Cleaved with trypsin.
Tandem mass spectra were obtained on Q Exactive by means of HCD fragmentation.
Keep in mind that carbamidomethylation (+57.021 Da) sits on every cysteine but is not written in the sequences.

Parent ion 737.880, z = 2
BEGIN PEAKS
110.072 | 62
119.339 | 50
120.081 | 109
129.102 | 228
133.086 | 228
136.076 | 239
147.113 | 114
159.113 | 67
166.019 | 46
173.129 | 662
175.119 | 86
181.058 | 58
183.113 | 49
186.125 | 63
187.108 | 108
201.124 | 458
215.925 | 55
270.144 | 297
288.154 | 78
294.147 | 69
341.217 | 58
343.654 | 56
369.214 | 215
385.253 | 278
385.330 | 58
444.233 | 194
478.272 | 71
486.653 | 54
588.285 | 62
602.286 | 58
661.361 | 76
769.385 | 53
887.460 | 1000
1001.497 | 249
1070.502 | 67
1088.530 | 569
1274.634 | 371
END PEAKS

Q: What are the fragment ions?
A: 120.081: imm. F, 159.113: internal-SV-28, 173.129: a2, 175.119: y1, 183.113: b2-18, 187.108: internal-SV, 201.124: b2, 270.144: b3-18, 288.154: b3, 369.214: b4-18, 385.253: y3, 444.233: y7^2, 661.361: y5, 887.460: y7, 1001.497: y8, 1088.530: y9, 1274.634: y11

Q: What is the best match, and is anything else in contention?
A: SISVSNPEFEPLR, probability 0.99

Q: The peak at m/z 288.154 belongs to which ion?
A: The annotation at m/z 288.154 is b3, which stands for the first 3 residues (SIS), charge 1+.

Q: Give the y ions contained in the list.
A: y1, y3, y5, y7, y8, y9 and y11.

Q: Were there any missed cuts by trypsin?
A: None.

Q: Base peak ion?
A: The signal at m/z 887.460 is annotated y7: the last 7 residues (PEFEPLR), charge 1+.